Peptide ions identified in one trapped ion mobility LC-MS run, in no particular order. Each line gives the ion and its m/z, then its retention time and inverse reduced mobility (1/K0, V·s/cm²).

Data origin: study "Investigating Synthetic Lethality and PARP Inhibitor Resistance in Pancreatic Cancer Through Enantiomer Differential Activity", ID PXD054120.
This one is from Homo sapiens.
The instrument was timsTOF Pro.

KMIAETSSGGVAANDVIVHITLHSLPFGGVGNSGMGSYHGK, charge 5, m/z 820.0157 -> 1/K0 1.060, RT 43.2 min
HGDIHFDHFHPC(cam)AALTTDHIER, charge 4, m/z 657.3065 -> 1/K0 0.930, RT 27.5 min
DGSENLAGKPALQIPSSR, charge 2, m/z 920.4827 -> 1/K0 1.129, RT 29.3 min
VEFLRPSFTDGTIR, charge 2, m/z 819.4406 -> 1/K0 1.081, RT 36.1 min
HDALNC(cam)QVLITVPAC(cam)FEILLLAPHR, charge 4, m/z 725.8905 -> 1/K0 0.987, RT 57.6 min
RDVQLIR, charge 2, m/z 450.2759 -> 1/K0 0.800, RT 16.5 min
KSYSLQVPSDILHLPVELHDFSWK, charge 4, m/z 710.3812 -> 1/K0 0.948, RT 50.1 min
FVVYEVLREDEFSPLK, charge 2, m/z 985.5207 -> 1/K0 1.187, RT 43.1 min
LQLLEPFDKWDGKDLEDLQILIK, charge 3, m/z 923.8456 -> 1/K0 1.168, RT 55.9 min
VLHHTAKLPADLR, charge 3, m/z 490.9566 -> 1/K0 0.826, RT 28.0 min
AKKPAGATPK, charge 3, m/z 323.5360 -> 1/K0 0.697, RT 3.7 min
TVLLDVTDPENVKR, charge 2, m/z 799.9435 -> 1/K0 1.083, RT 31.7 min
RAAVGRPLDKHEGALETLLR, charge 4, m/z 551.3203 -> 1/K0 0.866, RT 26.2 min
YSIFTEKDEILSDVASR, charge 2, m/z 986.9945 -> 1/K0 1.185, RT 41.1 min
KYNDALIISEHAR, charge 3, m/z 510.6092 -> 1/K0 0.838, RT 21.6 min
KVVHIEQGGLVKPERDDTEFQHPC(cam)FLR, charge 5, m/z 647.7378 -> 1/K0 0.943, RT 28.8 min
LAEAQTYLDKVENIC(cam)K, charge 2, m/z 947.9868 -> 1/K0 1.188, RT 35.5 min
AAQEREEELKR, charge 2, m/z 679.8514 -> 1/K0 0.984, RT 7.5 min
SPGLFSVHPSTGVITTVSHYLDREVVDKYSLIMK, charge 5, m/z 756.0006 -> 1/K0 1.013, RT 51.4 min
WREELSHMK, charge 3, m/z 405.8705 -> 1/K0 0.722, RT 17.4 min
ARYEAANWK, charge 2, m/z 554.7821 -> 1/K0 0.872, RT 15.5 min
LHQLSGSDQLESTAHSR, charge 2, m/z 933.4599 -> 1/K0 1.136, RT 18.1 min
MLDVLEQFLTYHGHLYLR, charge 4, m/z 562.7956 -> 1/K0 0.871, RT 53.2 min
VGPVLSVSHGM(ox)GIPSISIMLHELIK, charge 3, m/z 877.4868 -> 1/K0 1.127, RT 53.0 min
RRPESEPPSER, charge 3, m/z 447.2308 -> 1/K0 0.807, RT 7.4 min
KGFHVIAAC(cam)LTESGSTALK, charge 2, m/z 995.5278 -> 1/K0 1.198, RT 30.7 min
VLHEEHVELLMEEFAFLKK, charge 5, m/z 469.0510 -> 1/K0 0.801, RT 46.1 min
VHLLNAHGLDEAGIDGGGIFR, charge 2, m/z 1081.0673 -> 1/K0 1.231, RT 38.2 min
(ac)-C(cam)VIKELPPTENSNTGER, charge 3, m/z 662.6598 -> 1/K0 0.897, RT 46.0 min
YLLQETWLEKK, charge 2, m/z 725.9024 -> 1/K0 1.031, RT 34.7 min
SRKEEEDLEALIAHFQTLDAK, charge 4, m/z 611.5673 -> 1/K0 0.894, RT 44.6 min
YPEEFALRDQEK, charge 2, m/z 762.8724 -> 1/K0 1.060, RT 25.3 min
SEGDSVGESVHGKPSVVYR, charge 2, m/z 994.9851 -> 1/K0 1.143, RT 19.6 min
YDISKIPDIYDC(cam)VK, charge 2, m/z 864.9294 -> 1/K0 1.102, RT 34.6 min
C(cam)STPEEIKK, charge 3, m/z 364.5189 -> 1/K0 0.687, RT 11.5 min
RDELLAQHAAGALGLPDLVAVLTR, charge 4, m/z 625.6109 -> 1/K0 0.968, RT 53.7 min
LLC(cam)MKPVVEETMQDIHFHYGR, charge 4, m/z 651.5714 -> 1/K0 0.930, RT 40.9 min
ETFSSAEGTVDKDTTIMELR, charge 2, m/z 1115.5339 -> 1/K0 1.247, RT 36.0 min
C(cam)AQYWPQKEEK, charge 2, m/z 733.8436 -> 1/K0 1.046, RT 17.9 min
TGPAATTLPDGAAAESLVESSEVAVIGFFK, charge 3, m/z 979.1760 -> 1/K0 1.224, RT 58.9 min
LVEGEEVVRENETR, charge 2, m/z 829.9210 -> 1/K0 1.101, RT 21.2 min
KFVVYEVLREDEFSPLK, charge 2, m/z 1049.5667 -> 1/K0 1.218, RT 43.1 min
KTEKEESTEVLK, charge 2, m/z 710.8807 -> 1/K0 1.006, RT 11.6 min
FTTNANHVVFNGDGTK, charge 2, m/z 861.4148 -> 1/K0 1.087, RT 22.9 min
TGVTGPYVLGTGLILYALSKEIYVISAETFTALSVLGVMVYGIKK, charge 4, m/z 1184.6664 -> 1/K0 1.380, RT 58.9 min
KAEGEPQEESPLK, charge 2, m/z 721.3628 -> 1/K0 0.987, RT 16.0 min
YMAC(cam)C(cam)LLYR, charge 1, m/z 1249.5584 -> 1/K0 1.273, RT 32.7 min
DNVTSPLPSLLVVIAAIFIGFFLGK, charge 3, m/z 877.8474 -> 1/K0 1.138, RT 59.1 min